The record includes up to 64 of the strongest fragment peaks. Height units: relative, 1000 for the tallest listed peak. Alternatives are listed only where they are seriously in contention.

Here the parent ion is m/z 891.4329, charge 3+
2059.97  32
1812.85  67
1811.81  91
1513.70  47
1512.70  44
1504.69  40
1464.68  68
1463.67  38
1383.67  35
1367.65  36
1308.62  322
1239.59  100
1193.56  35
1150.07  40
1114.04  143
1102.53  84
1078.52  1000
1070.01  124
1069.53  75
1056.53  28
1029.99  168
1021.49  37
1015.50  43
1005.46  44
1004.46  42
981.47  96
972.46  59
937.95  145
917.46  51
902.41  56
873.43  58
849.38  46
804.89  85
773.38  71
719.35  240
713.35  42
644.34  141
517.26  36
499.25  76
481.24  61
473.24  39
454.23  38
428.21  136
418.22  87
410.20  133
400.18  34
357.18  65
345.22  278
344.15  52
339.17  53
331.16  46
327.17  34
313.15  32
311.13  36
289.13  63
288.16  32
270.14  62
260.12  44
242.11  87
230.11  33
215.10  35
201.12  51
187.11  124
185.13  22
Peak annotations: 345.22 -> y3 +GIR, 644.34 -> y6 +PSN(+0.98), 773.38 -> y7 +E, 902.41 -> y8 +E, 1015.50 -> y9 +L, 1102.53 -> y10 +S, 1239.59 -> y11 +H, 1367.65 -> y12 +Q, 937.95 -> y17++, 981.47 -> y18++ +S, 1029.99 -> y19++ +P, 1078.52 -> y20++ +P, 1114.04 -> y21++ +A, 187.11 -> b2 +SV, 288.16 -> b3 +T, 517.26 -> b6 +SAA, 972.46 -> y18-H2O++, 1070.01 -> y20-NH3++, 270.14 -> b3-H2O, 357.18 -> b4-H2O, 428.21 -> b5-H2O, 499.25 -> b6-H2O, 201.12 -> int(VT), 230.11 -> int(SAA), 242.11 -> int(TSA-H2O), 260.12 -> int(TSA), 327.17 -> int(SAAP), 331.16 -> int(TSAA), 454.23 -> int(PSPAT)
ID: SVTSAAPPSPATTHQHSLEEPSN(+0.98)GIR, confident, 98%
Modified residues: deamidation on N23; Theoretical neutral mass: 2671.2838 Da; Mass error: -2.6 ppm; Explained intensity: 60%; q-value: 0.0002; Source protein: A-kinase anchor protein 5 (Akap5, D3YVF0); Protein positions: 254-279; Stretches of unproven order: S1-V2, S4-A5, P10-H14, P21-N23, G24-R26

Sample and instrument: The sample originates from Mus musculus. Sample details: genotype: wild type. Protein cleavage by trypsin. The instrument was Q Exactive Plus, and the fragmentation method was HCD.